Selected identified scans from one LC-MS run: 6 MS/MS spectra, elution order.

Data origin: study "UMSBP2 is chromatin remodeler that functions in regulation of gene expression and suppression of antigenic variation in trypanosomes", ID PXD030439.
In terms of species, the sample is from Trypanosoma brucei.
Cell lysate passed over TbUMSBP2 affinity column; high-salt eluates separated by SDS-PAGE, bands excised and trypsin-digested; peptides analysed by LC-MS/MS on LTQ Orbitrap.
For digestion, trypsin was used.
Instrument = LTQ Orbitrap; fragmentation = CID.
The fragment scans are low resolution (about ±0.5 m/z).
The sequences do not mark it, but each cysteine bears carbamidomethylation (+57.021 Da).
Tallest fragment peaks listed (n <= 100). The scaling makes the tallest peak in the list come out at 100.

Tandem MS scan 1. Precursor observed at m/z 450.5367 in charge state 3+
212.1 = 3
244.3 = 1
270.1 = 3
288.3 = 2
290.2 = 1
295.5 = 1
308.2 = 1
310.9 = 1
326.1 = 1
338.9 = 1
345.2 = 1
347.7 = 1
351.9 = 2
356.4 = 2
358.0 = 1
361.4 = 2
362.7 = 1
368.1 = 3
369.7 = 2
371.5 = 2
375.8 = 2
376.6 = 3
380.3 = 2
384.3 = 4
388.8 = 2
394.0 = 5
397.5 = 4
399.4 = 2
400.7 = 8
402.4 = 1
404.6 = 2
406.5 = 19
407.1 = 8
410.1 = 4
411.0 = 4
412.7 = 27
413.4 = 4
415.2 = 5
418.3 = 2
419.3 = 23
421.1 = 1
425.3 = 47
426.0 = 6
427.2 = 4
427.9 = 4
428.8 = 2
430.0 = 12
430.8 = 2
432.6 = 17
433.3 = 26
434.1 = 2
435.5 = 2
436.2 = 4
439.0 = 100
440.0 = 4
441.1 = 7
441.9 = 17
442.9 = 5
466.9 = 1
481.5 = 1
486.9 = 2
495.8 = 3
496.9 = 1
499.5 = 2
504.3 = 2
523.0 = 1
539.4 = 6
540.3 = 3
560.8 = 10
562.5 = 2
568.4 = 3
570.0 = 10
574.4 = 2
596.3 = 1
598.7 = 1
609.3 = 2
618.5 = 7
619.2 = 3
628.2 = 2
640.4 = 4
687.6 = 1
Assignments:
- 539.4: y4
- 640.4: y5 +T
- 570.0: y9++
- 412.7: y10+++ +P
- 212.1: b2 +NP
- 609.3: b5 +MEH
- 406.5: b7++ +TT
- 560.8: y9-H2O++
Candidates, best first:
1. NPMEHTTYSNR 90%

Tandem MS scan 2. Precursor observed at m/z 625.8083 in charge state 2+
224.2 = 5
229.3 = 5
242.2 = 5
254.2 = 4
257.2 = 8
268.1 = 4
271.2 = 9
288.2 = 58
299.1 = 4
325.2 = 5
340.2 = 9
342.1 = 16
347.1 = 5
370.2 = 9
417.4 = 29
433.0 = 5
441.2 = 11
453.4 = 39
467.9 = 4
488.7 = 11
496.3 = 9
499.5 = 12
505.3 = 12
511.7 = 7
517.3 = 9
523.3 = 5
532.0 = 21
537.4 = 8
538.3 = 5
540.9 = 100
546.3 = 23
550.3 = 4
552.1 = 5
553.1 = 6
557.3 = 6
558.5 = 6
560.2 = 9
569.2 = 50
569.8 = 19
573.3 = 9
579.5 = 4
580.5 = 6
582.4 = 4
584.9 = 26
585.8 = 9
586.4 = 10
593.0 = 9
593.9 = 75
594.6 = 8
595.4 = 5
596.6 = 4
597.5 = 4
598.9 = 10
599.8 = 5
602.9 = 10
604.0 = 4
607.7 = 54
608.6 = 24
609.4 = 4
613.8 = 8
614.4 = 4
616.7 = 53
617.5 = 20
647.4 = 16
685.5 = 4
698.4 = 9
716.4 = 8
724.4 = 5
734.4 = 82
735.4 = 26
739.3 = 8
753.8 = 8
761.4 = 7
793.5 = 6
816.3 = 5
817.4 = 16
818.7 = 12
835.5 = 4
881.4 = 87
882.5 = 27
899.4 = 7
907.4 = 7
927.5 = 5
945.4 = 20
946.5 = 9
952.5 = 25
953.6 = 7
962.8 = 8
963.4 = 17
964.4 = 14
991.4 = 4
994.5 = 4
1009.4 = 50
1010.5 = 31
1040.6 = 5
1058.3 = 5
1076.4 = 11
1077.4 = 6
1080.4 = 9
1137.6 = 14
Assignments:
- 288.2: y2 +IR
- 417.4: y3 +E
- 546.3: y4 +E
- 647.4: y5 +T
- 734.4: y6 +S
- 881.4: y7 +M[+15.9949]
- 441.2: y7++
- 952.5: y8 +A
- 1009.4: y9 +G
- 505.3: y9++
- 1080.4: y10 +A
- 540.9: y10++
- 1137.6: y11 +G
- 569.2: y11++
- 242.2: b3 +IGA
- 299.1: b4 +G
- 370.2: b5 +A
- 517.3: b6 +M[+15.9949]
- 963.4: b10
- 1076.4: b11 +I
- 716.4: y6-H2O
- 991.4: y9-H2O
- 224.2: b3-H2O
- 816.3: b9-H2O
- 945.4: b10-H2O
- 271.2: a4 or y2-NH3
- 616.7: prec-H2O++
- 735.4: y6 iso1
- 882.5: y7 iso1
- 946.5: b10-H2O iso1
- 953.6: y8 iso1
- 1010.5: y9 iso1
- 1077.4: b11 iso1
Candidates, best first:
1. IGAGAM[+15.9949]STEEIR 99%

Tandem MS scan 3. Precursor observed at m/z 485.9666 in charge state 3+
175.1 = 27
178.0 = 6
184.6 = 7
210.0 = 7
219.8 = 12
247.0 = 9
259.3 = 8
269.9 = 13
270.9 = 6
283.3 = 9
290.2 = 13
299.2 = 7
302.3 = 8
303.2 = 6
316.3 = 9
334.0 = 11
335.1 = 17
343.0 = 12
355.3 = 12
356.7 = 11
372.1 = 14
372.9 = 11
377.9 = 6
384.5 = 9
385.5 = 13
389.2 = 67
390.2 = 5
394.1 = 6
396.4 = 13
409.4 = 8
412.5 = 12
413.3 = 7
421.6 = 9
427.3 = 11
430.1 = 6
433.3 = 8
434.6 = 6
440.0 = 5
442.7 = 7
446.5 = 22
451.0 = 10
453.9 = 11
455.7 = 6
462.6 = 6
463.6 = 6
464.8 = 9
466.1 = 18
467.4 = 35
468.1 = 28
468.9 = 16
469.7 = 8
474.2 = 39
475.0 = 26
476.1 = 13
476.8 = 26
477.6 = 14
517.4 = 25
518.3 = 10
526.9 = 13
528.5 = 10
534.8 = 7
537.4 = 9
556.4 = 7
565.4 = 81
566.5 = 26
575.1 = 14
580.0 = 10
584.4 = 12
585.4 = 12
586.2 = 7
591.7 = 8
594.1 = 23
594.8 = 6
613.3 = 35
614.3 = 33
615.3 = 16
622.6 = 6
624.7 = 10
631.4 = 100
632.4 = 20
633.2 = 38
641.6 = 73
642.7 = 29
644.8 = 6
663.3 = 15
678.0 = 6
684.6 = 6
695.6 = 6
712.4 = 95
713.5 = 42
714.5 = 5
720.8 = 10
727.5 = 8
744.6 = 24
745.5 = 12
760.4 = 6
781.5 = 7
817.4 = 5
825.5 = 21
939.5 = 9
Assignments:
- 175.1: y1 +R
- 290.2: y2 +D
- 389.2: y3 +V
- 517.4: y4 +K
- 631.4: y5 +N
- 316.3: y5++
- 744.6: y6 +I
- 446.5: y7++ +F
- 594.1: y10++ +PVV
- 565.4: b5
- 283.3: b5++
- 712.4: b6 +F
- 825.5: b7 +I
- 939.5: b8 +N
- 641.6: b11++ +KVD
- 356.7: b6++ or b9+++
- 390.2: y3 iso1
- 518.3: y4 iso1
- 566.5: b5 iso1
- 632.4: y5 iso1
- 713.5: b6 iso1
- 745.5: y6 iso1
Candidates, best first:
1. IRPVVFINKVDR 99%

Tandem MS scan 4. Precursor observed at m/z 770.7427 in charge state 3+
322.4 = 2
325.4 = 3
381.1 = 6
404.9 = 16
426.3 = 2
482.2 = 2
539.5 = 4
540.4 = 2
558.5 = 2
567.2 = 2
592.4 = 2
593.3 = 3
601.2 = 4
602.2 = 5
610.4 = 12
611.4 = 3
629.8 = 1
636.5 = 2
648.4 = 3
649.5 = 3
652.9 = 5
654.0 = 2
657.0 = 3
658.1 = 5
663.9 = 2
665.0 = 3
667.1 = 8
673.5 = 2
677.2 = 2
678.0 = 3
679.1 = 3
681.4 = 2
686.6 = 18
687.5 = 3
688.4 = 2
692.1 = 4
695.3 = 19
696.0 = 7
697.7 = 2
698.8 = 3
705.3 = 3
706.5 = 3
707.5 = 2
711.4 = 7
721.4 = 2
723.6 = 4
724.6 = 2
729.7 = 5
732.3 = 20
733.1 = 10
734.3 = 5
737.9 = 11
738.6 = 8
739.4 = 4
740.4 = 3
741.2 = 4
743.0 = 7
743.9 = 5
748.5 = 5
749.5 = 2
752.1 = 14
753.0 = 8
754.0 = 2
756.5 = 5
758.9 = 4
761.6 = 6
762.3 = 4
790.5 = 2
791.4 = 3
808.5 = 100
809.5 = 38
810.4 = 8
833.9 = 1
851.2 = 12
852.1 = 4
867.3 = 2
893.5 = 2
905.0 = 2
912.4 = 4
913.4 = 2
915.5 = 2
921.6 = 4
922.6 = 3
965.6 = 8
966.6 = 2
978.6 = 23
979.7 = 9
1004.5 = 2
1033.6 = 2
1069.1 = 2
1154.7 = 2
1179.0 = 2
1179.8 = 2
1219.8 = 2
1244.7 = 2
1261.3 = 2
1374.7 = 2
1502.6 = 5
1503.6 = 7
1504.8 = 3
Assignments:
- 426.3: y3 +NHR
- 711.4: y6 +TAL
- 808.5: y7 +P
- 921.6: y8 +I
- 978.6: y9 +G
- 965.6: y18++
- 381.1: b3 +CGY
- 482.2: b4 +T
- 1004.5: b9
- 667.1: b12++ +QSL
- 695.3: b13++ +G
- 686.6: b13-H2O++
- 404.9: b7++ or y7++
- 752.1: y14++ or b14++
- 851.2: y16++ or b16++
- 809.5: y7 iso1
- 979.7: y9 iso1
Candidates, best first:
1. CGYTKPTPVQSLGIPTALNHR 99%

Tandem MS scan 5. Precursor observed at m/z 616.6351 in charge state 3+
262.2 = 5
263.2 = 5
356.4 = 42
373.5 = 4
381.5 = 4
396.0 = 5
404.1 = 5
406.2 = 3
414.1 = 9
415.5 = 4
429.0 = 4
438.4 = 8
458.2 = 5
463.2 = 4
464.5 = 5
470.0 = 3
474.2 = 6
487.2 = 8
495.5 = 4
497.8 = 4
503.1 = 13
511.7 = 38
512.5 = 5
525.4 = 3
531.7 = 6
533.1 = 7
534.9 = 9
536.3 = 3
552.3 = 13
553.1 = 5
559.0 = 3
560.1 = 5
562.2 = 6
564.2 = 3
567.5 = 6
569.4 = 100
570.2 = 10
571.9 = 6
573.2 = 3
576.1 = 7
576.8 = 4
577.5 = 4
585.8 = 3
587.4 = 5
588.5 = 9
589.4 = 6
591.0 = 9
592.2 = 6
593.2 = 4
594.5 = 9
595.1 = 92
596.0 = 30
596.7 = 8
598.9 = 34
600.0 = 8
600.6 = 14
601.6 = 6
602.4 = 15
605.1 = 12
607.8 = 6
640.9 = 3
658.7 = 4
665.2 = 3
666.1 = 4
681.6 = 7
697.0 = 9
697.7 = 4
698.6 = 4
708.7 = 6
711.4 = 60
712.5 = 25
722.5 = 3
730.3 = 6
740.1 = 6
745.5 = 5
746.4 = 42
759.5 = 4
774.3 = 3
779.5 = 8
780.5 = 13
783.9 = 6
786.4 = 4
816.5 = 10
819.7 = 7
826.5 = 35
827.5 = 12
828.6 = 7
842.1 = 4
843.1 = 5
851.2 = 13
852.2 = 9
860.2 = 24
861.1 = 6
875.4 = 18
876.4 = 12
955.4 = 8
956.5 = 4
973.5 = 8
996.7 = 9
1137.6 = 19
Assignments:
- 711.4: y7
- 356.4: y7++
- 826.5: y8 +D
- 414.1: y8++
- 973.5: y9 +F
- 487.2: y9++
- 552.3: y10++ +E
- 587.4: y11++ +A
- 851.2: y15++
- 562.2: b4
- 746.4: b6 +LA
- 875.4: b7 +E
- 511.7: b8++ +F
- 1137.6: b9 +D
- 569.4: b9++
- 780.5: b13++
- 712.5: y7 iso1
- 827.5: y8 iso1
- 876.4: b7 iso1
Candidates, best first:
1. M[+15.9949]REELAEFDPPLDAAK 99%

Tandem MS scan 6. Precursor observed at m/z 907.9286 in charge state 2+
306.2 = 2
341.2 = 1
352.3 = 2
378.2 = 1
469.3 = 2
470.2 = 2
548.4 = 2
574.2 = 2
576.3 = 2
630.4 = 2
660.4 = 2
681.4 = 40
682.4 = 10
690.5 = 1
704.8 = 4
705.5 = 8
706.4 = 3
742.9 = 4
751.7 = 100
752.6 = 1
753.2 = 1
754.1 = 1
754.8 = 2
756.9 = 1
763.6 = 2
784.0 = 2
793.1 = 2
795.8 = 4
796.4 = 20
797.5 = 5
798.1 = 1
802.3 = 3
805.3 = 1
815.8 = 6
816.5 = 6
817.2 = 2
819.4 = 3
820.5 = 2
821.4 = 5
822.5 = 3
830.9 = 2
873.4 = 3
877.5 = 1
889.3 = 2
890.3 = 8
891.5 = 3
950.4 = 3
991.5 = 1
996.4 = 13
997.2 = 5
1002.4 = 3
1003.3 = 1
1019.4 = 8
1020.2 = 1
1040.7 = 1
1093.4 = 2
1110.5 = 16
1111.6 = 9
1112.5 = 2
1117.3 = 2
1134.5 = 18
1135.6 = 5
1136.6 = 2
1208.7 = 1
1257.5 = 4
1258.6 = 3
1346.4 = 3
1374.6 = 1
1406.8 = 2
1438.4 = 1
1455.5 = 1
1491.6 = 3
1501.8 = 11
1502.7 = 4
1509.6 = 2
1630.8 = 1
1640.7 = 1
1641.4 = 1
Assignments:
- 469.3: y3 +YMR
- 681.4: y5 +PD
- 796.4: y6 +D
- 996.4: y8 +SL
- 1110.5: y9 +N
- 1257.5: y10 +F
- 1501.8: y12 +PF
- 751.7: y12++
- 815.8: y13++ +E
- 705.5: b6
- 819.4: b7 +N
- 1019.4: b9 +SL
- 1134.5: b10 +D
- 1509.6: b13 +PDY
- 802.3: b7-NH3
- 889.3: b8-NH3
- 1491.6: b13-H2O
- 682.4: y5 iso1
- 706.4: b6 iso1
- 797.5: y6 iso1
- 820.5: b7 iso1
- 997.2: y8 iso1
- 1111.6: y9 iso1
- 1135.6: b10 iso1
- 1258.6: y10 iso1
- 1502.7: y12 iso1
Candidates, best first:
1. ALEPFFNSLDPDYMR 99%